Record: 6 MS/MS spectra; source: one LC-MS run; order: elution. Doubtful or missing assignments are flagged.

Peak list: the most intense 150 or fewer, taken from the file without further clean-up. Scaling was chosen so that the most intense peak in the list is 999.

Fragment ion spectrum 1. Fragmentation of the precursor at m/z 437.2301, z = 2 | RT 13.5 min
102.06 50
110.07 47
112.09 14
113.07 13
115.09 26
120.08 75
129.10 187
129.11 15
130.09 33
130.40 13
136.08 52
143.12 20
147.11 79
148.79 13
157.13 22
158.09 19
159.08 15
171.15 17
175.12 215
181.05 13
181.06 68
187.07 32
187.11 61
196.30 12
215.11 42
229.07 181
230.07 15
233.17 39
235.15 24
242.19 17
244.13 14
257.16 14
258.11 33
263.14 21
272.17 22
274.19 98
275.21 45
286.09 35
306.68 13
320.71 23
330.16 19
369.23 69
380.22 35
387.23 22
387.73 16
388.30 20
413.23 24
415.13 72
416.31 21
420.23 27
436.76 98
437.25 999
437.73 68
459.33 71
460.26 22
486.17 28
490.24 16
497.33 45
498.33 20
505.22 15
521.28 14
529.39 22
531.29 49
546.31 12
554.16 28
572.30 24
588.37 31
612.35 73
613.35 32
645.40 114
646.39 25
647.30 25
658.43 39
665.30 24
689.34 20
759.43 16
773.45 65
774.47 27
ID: unidentified
Neutral mass: 872.446 Da

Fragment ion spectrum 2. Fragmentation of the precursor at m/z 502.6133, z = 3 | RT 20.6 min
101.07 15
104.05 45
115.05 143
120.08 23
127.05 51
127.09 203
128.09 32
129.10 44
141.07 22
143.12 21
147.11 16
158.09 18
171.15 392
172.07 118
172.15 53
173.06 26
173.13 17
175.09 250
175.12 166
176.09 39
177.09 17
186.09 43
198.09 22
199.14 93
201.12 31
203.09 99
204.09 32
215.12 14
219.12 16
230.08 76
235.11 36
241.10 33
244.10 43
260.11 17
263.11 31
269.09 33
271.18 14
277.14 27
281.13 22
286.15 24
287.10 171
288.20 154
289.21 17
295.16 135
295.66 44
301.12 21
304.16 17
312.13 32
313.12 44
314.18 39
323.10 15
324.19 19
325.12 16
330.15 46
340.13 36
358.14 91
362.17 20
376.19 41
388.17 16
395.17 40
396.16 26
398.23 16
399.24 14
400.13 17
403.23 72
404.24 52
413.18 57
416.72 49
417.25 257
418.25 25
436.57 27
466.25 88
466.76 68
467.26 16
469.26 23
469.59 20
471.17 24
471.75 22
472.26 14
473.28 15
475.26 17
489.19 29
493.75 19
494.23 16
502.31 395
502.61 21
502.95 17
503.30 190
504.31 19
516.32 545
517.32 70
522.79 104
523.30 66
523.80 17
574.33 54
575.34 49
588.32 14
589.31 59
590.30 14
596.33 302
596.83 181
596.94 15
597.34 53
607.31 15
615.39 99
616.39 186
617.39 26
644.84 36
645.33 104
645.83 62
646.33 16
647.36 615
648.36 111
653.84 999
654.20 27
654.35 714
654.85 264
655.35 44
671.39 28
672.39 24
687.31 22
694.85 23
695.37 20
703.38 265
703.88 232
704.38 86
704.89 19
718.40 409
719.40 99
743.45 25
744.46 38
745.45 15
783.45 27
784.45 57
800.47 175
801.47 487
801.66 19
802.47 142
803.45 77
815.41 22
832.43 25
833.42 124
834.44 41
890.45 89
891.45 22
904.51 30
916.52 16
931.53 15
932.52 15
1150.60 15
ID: VVDFLVKDERER via the M+1 peak
Est. probability: 99%
Explained intensity: 41%
Neutral mass: 1504.818 Da (M+1 peak)
Peak labels: 175.12 (y1+); 304.16 (y2+); 589.31 (y4+); 295.16 (y4++); 832.43 (y6+); 416.72 (y6++); 466.25 (y7++); 522.79 (y8++); 596.33 (y9++); 653.84 (y10++); 703.38 (y11++); 469.26 (y11+++); 199.14 (b2+); 314.18 (b3+); 574.33 (b5+); 916.52 (b8+); 158.09 (y1-NH3+); 286.15 (y2-H2O+); 687.31 (y5-NH3+); 815.41 (y6-NH3+); 644.84 (y10-H2O++); 645.33 (y10-NH3++); 171.15 (a2+); 362.17 (internal VDF); 376.19 (internal DFL); 475.26 (internal VDFL); 120.08 (immonium F); 172.15 (a2+ isotope); 295.66 (y4++ isotope); 466.76 (y7++ isotope); 467.26 (y7++ 2nd isotope); 469.59 (y11+++ isotope); 523.30 (y8++ isotope); 523.80 (y8++ 2nd isotope); 575.34 (b5+ isotope); 596.83 (y9++ isotope); 597.34 (y9++ 2nd isotope); 645.83 (y10-NH3++ isotope); 646.33 (y10-NH3++ 2nd isotope); 654.35 (y10++ isotope); 654.85 (y10++ 2nd isotope); 655.35 (y10++ 3rd isotope); 703.88 (y11++ isotope); 704.38 (y11++ 2nd isotope)

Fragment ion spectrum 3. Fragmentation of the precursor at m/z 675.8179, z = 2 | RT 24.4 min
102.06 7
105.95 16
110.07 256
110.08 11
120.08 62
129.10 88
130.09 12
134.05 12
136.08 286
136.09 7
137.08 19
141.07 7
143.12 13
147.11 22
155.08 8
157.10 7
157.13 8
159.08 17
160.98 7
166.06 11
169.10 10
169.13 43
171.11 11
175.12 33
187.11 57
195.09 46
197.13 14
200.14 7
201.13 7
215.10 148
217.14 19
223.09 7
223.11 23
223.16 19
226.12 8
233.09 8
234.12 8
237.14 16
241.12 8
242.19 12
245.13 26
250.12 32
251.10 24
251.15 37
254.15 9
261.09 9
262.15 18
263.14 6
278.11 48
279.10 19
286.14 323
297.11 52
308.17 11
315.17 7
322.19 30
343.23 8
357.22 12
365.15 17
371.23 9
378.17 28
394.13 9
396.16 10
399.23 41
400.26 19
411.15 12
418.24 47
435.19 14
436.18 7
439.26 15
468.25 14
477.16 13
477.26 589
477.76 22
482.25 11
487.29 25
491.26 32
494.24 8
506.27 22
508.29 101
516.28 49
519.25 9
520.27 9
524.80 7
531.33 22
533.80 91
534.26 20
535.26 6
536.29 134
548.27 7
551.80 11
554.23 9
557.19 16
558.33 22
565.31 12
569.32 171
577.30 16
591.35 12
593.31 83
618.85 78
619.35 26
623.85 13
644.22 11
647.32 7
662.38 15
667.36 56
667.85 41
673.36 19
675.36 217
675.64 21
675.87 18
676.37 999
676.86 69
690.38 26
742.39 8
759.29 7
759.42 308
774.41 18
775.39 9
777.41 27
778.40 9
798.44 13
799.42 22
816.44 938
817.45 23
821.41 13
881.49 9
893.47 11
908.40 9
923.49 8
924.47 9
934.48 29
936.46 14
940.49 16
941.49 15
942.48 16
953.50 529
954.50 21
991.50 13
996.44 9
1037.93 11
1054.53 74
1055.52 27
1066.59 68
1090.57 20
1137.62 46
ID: IKDYVASYNYD
Est. probability: 85%
Precursor mass error: +5.4 ppm
Explained intensity: 13%
Neutral mass: 1349.621 Da
Peak labels: 134.05 (y1+); 297.11 (y2+); 411.15 (y3+); 242.19 (b2+); 357.22 (b3+); 520.27 (b4+); 690.38 (b6+); 777.41 (b7+); 940.49 (b8+); 1054.53 (b9+); 279.10 (y2-H2O+); 394.13 (y3-NH3+); 557.19 (y4-NH3+); 644.22 (y5-NH3+); 673.36 (b6-NH3+); 759.42 (b7-H2O+); 519.25 (b9-NH3++); 136.08 (immonium Y); 137.08 (immonium Y isotope); 941.49 (b8+ isotope); 942.48 (b8+ 2nd isotope); 1055.52 (b9+ isotope)

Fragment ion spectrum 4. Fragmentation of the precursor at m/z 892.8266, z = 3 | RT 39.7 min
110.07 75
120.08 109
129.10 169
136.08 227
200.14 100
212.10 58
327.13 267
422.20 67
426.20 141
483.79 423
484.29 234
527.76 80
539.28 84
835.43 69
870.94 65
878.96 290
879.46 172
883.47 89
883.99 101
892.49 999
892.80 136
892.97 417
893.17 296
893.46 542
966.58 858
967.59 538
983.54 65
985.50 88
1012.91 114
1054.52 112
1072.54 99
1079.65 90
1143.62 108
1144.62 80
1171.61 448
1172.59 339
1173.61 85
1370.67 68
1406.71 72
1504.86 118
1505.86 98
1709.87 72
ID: EIRDQETLSVPGGDVLPPALAGLTAR via the M+1 peak
Est. probability: 60%
Neutral mass: 2675.458 Da (M+1 peak)
Peak labels: 966.58 (y10+); 483.79 (y10++); 1079.65 (y11+); 1504.86 (y16+); 985.50 (b8+); 1072.54 (b9+); 1171.61 (b10+); 1709.87 (b16+); 1054.52 (b9-H2O+); 527.76 (b9-H2O++); 1143.62 (a10+); 892.49 (parent+++); 212.10 (internal PGG); 327.13 (internal PGGD); 426.20 (internal PGGDV); 539.28 (internal PGGDVL); 484.29 (y10++ isotope); 967.59 (y10+ isotope); 1144.62 (a10+ isotope); 1505.86 (y16+ isotope)

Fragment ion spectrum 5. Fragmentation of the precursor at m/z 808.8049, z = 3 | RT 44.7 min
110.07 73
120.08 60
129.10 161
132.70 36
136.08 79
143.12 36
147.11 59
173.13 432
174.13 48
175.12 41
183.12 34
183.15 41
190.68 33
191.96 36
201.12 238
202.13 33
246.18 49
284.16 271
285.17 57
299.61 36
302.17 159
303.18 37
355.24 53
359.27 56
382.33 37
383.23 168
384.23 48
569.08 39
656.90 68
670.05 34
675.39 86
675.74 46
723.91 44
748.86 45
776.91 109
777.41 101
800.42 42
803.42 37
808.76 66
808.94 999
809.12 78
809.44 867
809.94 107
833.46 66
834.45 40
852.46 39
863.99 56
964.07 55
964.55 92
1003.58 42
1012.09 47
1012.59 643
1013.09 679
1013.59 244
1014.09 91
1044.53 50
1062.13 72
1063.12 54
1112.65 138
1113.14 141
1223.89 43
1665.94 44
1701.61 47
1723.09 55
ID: TVTVPSITVVDVRPEMN(deam)LILVK
Est. probability: 50%
Neutral mass: 2423.393 Da
Peak labels: 147.11 (y1+); 246.18 (y2+); 359.27 (y3+); 656.90 (y11++); 863.99 (y15++); 964.07 (y17++); 1012.59 (y18++); 1062.13 (y19++); 1112.65 (y20++); 201.12 (b2+); 302.17 (b3+); 129.10 (y1-H2O+); 1003.58 (y18-H2O++); 183.12 (b2-H2O+); 284.16 (b3-H2O+); 383.23 (b4-H2O+); 675.39 (b13-H2O++); 723.91 (b14-H2O++); 173.13 (a2+); 174.13 (a2+ isotope); 202.13 (b2+ isotope); 285.17 (b3-H2O+ isotope); 303.18 (b3+ isotope); 384.23 (b4-H2O+ isotope); 1013.09 (y18++ isotope); 1013.59 (y18++ 2nd isotope); 1014.09 (y18++ 3rd isotope); 1113.14 (y20++ isotope)

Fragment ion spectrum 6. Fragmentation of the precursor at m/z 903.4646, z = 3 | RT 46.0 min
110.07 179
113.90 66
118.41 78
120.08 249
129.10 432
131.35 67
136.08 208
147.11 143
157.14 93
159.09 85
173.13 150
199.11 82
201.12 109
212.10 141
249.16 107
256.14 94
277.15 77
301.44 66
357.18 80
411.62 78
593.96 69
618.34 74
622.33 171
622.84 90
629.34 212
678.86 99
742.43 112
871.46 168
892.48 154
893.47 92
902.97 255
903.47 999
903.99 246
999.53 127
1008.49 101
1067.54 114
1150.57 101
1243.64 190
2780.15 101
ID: YIMETLELDTGPTPFQELGNVSPR via the M+1 peak
Est. probability: 90%
Explained intensity: 30%
Neutral mass: 2707.372 Da (M+1 peak)
Peak labels: 629.34 (y6+); 742.43 (y7+); 871.46 (y8+); 999.53 (y9+); 1243.64 (y11+); 622.33 (y11++); 1150.57 (y21++); 277.15 (b2+); 249.16 (a2+); 357.18 (internal TGPT); 120.08 (immonium F); 136.08 (immonium Y)

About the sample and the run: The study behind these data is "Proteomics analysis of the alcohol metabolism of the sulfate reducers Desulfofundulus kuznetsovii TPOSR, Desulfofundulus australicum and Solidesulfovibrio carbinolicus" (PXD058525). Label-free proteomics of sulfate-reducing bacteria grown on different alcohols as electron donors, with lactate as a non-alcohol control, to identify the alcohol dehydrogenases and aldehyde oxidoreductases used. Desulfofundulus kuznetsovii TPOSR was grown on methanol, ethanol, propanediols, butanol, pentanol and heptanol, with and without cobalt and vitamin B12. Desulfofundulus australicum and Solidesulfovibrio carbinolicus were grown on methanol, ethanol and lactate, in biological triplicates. Sample conditions: material: cells; genotype: wild type; treatment: electron donor: methanol; dose: 20 mM; medium: sulfate basal medium with cobalt and vitamin B12; time: mid-exponential phase. The protease here was trypsin. Fragmentation was carried out by HCD, with Orbitrap Exploris 480 as the instrument.